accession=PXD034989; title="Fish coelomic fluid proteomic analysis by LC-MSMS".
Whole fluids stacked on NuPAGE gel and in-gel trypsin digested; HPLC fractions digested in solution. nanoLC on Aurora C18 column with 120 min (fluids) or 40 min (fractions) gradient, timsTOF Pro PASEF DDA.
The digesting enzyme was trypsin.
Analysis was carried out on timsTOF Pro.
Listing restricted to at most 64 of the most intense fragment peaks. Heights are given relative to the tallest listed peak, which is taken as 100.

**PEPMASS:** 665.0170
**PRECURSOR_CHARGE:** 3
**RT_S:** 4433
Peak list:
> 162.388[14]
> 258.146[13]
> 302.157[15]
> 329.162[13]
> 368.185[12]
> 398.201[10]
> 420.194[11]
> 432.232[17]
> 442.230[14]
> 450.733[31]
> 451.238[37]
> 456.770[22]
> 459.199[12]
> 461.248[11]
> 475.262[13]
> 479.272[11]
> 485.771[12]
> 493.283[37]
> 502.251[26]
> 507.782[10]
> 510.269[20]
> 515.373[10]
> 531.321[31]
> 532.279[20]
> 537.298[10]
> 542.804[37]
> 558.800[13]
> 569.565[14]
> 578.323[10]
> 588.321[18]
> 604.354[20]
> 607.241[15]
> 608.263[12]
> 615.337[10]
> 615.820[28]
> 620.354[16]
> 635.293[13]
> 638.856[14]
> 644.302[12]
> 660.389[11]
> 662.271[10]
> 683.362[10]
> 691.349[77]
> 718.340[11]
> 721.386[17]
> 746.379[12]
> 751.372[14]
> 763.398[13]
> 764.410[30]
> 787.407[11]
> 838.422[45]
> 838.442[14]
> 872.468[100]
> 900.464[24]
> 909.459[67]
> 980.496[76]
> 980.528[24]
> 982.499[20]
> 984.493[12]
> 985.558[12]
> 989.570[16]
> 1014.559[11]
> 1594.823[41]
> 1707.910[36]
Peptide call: GDLLHLNHLAAFC[+57.0215]GVSIR (prob. 99%)
Mods: carbamidomethylation on C13; Monoisotopic mass: 1992.0363 Da; Protein: Adhesive plaque matrix protein-like isoform X1 (LOC113109423, A0A6P6Q5S7); Residues: 103-120; Order taken from the database: G1-L3, H5-N7, G14-R18
Labelled peaks:
872.47  a8
691.35  y6
980.50  y9
909.46  y8
838.42  y7
1594.82  y14
542.80  b10^2
1707.91  y15
450.73  b8^2
531.32  y5
615.82  y11^2
502.25  internal HLNH
900.46  b8
442.23  b8-17^2
751.37  b14-18^2
258.15  a3
763.40  b7
746.38  b7-17
578.32  b11^2